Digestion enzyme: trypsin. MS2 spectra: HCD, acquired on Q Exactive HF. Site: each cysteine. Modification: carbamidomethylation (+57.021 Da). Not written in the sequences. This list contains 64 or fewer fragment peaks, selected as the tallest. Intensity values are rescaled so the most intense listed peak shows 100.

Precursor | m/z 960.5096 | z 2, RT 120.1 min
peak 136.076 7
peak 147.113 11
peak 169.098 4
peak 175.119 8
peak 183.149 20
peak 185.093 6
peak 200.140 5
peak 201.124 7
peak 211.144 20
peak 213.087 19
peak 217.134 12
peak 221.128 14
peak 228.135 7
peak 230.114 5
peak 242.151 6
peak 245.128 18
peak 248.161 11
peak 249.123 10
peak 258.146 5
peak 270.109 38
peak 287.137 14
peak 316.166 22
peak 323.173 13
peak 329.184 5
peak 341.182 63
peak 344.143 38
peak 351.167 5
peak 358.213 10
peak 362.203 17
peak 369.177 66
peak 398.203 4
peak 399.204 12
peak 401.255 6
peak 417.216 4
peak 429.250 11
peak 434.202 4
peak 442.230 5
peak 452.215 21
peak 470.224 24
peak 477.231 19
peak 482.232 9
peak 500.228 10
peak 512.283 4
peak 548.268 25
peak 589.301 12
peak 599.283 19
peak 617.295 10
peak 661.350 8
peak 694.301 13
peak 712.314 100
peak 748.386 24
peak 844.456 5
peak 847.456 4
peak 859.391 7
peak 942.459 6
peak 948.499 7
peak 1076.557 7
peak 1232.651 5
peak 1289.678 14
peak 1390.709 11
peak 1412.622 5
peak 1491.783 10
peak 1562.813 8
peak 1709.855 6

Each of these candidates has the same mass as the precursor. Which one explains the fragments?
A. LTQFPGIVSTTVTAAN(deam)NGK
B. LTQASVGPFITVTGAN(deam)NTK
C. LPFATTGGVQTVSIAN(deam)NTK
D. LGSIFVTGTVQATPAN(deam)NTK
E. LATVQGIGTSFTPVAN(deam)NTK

LPFATTGGVQTVSIAN(deam)NTK (C).

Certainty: very high
Fragment annotation: {"y1": 147.11, "a2": 183.15, "b2": 211.14, "y2": 248.16, "internal PFA": 316.17, "internal VQT": 329.18, "b3": 358.21, "y3": 362.20, "a4": 401.26, "internal PFAT": 417.22, "b4": 429.25, "y4": 477.23, "b5-H2O": 512.28, "y5": 548.27, "y6": 661.35, "y7": 748.39, "b9": 844.46, "y8": 847.46, "y9": 948.50, "y10": 1076.56, "y12": 1232.65, "y13": 1289.68, "y14": 1390.71, "y16": 1562.81, "y17": 1709.86}